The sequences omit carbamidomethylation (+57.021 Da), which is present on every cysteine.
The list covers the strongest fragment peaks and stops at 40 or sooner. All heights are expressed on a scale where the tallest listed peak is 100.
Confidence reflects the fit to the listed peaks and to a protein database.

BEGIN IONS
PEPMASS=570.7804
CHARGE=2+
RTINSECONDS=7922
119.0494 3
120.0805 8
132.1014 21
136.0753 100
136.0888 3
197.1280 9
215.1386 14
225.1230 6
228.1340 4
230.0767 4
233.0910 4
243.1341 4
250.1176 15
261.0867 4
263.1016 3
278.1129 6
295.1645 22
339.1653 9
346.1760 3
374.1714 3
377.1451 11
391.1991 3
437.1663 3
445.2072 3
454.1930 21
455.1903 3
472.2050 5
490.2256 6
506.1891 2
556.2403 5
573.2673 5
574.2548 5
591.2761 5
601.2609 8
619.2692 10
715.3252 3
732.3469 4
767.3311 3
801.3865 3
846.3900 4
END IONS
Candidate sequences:
1. ELNDFINYL	0.99
Modified residues: none | Monoisotopic mass: 1139.5499 Da | Precursor error: -3.2 ppm | Bonds covered: 6 of 8 | Cleavage: one end was not made by the enzyme | Residues whose order the peaks leave open: E1-L2, N3-D4
Assigned peaks:
Y immonium: 136.0753
y2: 295.1645
b4-H2O: 454.1930
y1: 132.1014
internal NY-CO: 250.1176
a2: 215.1386
internal NDF: 377.1451
b5: 619.2692
b3-H2O: 339.1653
b5-H2O: 601.2609
F immonium: 120.0805
internal NY: 278.1129
b2-H2O: 225.1230
internal LNDF: 490.2256
a5: 591.2761
b4: 472.2050
b2: 243.1341
b6: 732.3469
internal ND: 230.0767
b7: 846.3900
internal LN: 228.1340
internal DF: 263.1016
b6-NH3: 715.3252
y3-H2O: 391.1991

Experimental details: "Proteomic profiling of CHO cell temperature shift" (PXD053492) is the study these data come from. The sample derives from Cricetulus griseus. Sample conditions: strain: CHO-K1 (monoclonal antibody producing); material: cells; medium: SFM-II; treatment: temperature shift to 31 °C. Proteolysis was carried out with trypsin. MS/MS on Orbitrap Eclipse, fragmentation by HCD.